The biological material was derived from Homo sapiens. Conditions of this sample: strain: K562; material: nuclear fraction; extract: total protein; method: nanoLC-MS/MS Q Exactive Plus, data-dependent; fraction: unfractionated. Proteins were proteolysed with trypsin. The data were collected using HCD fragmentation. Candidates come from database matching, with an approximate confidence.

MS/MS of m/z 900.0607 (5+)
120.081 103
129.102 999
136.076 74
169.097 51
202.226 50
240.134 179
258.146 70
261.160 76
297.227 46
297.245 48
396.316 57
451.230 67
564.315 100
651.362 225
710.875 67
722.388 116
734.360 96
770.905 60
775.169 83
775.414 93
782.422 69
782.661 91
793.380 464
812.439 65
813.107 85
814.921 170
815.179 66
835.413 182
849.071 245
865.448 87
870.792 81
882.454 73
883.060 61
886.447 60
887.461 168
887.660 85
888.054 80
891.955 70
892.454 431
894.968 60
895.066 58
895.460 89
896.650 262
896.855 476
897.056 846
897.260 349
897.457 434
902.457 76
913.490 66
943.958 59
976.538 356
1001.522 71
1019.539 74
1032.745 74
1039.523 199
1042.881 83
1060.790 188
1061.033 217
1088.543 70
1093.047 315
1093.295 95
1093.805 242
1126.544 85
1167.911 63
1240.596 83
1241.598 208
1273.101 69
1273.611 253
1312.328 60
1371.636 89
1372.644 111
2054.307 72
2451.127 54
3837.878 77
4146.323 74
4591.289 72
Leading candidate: KESYSVYVYKVLKQVHPDTGISSKAM(+15.99)GIMNSFVNDIFER - 80% or KESYSVYVYKVLKQVHPDTGISSKAMGIM(+15.99)NSFVNDIFER - 5%
These differ only in where the modification sits.
Precursor neutral mass: 4495.267 Da
Explained peaks, assuming the first:
| m/z | ion |
|---|---|
| 120.081 | immonium F |
| 136.076 | immonium Y |
| 240.134 | b2-18 |
| 258.146 | b2 |
| 451.230 | y3 |
| 564.315 | y4 |
| 651.362 | b16^3 |
| 793.380 | y6 |
| 812.439 | b21^3 |
| 849.071 | y23^3 |
| 892.454 | y7 |
| 896.650 | prec-17^5 |
| 896.855 | prec-17^5 13C |
| 897.056 | prec-17^5 13C2 |
| 897.260 | prec-17^5 13C3 |
| 976.538 | b16^2 |
| 1039.523 | y8 |
| 1126.544 | y9 |
| 1240.596 | y10 |
| 1273.101 | y23^2 |
| 1371.636 | y11 |
| 1372.644 | y11 13C |